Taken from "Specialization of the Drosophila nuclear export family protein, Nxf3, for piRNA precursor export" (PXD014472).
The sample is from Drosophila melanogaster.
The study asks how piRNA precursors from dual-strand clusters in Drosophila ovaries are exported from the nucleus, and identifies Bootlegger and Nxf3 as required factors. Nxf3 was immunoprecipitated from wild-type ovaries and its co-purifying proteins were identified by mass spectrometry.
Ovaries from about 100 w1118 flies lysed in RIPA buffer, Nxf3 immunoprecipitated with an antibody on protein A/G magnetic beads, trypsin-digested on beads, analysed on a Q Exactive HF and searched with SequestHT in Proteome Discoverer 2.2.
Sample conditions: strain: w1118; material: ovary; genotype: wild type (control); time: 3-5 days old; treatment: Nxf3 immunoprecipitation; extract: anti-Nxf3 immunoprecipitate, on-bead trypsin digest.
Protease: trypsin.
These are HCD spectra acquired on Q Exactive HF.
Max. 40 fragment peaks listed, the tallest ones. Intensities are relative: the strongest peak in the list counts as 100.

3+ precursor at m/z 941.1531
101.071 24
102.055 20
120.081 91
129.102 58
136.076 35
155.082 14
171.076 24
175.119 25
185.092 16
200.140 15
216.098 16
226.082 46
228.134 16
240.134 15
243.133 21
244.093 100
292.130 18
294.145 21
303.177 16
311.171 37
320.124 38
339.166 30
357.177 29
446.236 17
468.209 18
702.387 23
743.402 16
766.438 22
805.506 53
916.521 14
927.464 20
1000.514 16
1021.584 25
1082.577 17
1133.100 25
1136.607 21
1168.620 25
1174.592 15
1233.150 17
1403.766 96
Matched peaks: y1 +R 175.119, y7 805.506, y9 +SE 1021.584, y10 +D 1136.607, y13 +PGI 1403.766, y13^2+ 702.387, y14^2+ +K 766.438, y19^2+ 1082.577, y20^2+ +T 1133.100, y21^2+ +A 1168.620, y22^2+ +E 1233.150, b2 +EN 244.093, b3 +I 357.177, b2-H2O 226.082, b3-H2O 339.166, b4-H2O 468.209, a1 102.055, a2 216.098, PG internal 155.082, NI-CO internal 200.140, NI internal 228.134, IE internal 243.133, imm Q 101.071, imm F 120.081
Best hit: ENIEATFQDLEKPGIDSEPAHVLLR 90%
Formula: C124H197N33O42
Calculated mass: 2820.4294 Da
Error: +2.9 ppm
Bonds covered: 11 of 24
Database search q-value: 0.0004
Protein: Regulator of nonsense transcripts 1 homolog (Upf1, Q9VYS3)
Residues: 248-272
Precursor neutral mass: 2820.437 Da